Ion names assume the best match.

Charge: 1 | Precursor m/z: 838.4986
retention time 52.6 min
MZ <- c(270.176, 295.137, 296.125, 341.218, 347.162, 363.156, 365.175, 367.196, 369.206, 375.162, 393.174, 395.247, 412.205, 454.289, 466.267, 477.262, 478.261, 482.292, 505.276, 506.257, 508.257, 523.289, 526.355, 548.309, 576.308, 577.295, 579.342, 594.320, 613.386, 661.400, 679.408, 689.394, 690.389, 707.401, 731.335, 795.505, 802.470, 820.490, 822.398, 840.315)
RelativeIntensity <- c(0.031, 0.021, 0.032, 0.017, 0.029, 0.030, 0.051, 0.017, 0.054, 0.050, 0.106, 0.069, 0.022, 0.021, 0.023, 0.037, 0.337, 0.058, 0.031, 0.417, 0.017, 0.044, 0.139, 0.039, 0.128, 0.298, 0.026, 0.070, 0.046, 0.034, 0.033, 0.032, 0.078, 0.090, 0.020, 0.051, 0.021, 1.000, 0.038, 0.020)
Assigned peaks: y5 (526.355), y6 (613.386), b6 (594.320), b7 (707.401), b4-NH3 (393.174), b5-H2O (505.276), b5-NH3 (506.257), b6-H2O (576.308), b6-NH3 (577.295), b7-H2O (689.394), a7 (679.408), precursor-H2O (820.490), int SPLA (369.206), int PSPLA (466.267), int PSPLAL (579.342)
Peptide candidates:
  QPSPLALL - high
Modifications: none; Calculated mass: 837.4960 Da; Mass error: -5.6 ppm; Share of listed intensity explained: 68%; Bonds covered: 4 of 7; Precursor neutral mass: 837.491 Da

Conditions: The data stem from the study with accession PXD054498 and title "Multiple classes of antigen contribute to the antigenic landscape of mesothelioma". The sample analysed here came from Homo sapiens. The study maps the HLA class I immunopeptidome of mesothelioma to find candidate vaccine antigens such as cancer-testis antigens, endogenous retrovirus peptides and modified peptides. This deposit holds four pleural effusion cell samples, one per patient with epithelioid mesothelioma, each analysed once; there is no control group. Experimental condition: material: pleural effusion cells; clinical group: epithelioid malignant pleural mesothelioma; extract: HLA class I peptides (W6/32 immunoprecipitation). Digestion protocol: none (no protease). Measured on Bruker Daltonics timsTOF series.